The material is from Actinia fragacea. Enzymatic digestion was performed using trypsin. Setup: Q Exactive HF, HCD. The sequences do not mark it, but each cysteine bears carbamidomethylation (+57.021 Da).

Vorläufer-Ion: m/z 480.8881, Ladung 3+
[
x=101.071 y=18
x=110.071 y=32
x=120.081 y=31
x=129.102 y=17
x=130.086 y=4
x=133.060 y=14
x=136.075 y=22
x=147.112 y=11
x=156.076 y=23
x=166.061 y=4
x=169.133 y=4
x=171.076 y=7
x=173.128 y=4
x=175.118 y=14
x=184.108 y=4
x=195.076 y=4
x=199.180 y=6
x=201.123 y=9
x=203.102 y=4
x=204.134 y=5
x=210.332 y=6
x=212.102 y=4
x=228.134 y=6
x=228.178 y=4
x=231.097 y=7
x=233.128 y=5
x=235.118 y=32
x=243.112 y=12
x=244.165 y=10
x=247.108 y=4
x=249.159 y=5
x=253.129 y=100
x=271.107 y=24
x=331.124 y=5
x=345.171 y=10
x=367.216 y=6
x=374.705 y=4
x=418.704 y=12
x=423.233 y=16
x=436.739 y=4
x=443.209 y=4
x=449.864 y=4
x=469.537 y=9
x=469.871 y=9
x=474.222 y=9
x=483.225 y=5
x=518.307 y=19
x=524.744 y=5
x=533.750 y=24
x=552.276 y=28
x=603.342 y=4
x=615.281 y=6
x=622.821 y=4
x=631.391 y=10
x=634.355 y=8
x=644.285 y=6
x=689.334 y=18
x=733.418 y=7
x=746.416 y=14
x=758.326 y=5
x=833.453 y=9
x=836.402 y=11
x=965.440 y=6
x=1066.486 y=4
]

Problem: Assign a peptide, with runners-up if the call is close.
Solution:
1. NPYTEFHEFTR | 99%

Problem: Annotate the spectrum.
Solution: immonium H (110.071); immonium F (120.081); y(4)+ (552.276); y(8)++ (533.750); immonium Y (136.075); y(5)+ (689.334); y(3)+ (423.233); y(1)+ (175.118); y(6)++ (418.704); y(6)+ (836.402); y(5)++ (345.171); y(7)-H2O++ (474.222); y(7)+ (965.440); y(9)++ (615.281); y(8)-H2O++ (524.744); y(7)++ (483.225); y(8)+ (1066.486); b(2)-NH3+ (195.076); b(2)+ (212.102); a(2)+ (184.108)

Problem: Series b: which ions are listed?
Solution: b2.

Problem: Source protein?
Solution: EF-hand domain-containing protein D2-like (LOC116296524, A0A6P8HVH6, Actinia tenebrosa), residues 33 to 43.

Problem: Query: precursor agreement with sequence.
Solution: That is an error of -3.1 ppm, since the calculated m/z is 480.8896.